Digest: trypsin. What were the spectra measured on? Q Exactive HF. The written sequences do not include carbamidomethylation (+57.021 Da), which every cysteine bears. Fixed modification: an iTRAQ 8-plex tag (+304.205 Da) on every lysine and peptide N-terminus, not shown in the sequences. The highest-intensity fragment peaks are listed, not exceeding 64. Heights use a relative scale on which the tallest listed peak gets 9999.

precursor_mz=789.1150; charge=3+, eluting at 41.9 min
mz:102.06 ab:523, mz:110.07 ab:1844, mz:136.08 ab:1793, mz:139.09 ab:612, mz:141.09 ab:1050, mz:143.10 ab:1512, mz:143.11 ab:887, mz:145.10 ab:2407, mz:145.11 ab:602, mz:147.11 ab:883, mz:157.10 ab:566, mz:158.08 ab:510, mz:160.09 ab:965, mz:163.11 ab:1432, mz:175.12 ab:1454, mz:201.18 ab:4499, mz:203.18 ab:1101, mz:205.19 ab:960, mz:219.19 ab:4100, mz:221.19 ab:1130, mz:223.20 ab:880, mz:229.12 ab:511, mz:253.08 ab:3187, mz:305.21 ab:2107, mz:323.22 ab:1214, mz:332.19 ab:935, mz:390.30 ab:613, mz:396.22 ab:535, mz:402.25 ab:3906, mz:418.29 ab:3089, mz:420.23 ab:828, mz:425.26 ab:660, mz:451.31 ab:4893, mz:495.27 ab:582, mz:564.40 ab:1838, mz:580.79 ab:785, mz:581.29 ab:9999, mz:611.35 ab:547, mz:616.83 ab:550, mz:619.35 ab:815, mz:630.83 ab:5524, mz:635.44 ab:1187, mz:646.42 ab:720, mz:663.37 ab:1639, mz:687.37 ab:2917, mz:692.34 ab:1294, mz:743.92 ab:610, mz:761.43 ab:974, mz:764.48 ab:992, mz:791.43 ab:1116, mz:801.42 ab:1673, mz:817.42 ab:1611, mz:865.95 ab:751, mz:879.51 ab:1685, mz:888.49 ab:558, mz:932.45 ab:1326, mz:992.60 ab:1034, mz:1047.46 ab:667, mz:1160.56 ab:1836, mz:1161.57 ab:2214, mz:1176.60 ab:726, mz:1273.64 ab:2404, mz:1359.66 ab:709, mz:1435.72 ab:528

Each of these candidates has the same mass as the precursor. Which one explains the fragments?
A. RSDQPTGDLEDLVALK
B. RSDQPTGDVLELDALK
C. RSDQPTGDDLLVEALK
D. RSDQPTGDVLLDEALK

D = RSDQPTGDVLLDEALK.

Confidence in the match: 99%
Labelled peaks: b8++ at 581.29; b9++ at 630.83; y1+ at 451.31; b10++ at 687.37; b8+ at 1161.57; y2+ at 564.40; y5+ at 879.51; b12++ at 801.42; b3+ at 663.37; y3+ at 635.44; b4+ at 791.43; y6+ at 992.60; y4+ at 764.48; b3++ at 332.19; b13++ at 865.95; b11++ at 743.92; b6++ at 495.27; b5+ at 888.49; b4++ at 396.22; imm. E at 102.06